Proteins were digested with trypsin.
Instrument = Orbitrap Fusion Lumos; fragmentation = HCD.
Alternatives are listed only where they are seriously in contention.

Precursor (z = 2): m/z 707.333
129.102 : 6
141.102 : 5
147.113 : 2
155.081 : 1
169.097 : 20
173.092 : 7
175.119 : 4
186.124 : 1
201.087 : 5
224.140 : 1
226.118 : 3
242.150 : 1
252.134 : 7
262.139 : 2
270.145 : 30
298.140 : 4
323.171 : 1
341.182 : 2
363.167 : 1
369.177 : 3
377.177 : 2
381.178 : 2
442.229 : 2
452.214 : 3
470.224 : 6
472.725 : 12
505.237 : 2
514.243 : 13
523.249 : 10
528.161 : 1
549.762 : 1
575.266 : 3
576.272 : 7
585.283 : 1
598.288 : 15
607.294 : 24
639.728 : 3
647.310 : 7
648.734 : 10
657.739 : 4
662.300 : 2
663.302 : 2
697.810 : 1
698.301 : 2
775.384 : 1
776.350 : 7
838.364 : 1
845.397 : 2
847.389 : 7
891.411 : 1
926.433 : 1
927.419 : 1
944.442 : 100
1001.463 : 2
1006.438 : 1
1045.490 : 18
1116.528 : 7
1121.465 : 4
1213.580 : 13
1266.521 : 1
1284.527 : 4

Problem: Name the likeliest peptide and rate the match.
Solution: AEPATPAEAAQSDR, probability 0.99

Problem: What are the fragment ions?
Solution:
int(PA-CO): 141.102
int(PA): 169.097
a2: 173.092
y1: 175.119
b2: 201.087
a3: 270.145
b3: 298.140
a4: 341.182
b4: 369.177
y3: 377.177
a5: 442.229
b5-H2O: 452.214
b5: 470.224
y9++: 472.725
y4: 505.237
y10-H2O++: 514.243
y10++: 523.249
y11-H2O++: 549.762
y5: 576.272
y12-H2O++: 598.288
y12++: 607.294
y6: 647.310
y13-NH3++: 663.302
y7: 776.350
y8: 847.389
y9-H2O: 926.433
y9-NH3: 927.419
y9: 944.442
y10: 1045.490
y11: 1116.528
y12: 1213.580

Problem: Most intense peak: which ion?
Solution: The peak at m/z 944.442 is the ion y9, which here means the last 9 residues (PAEAAQSDR), charge 1+.

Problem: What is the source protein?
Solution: Myb-binding protein 1A (Mybbp1a, Q7TPV4), residues 10 to 23.

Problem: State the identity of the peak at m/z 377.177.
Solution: At m/z 377.177 the ion is y3, which denotes the last 3 residues (SDR), charge 1+.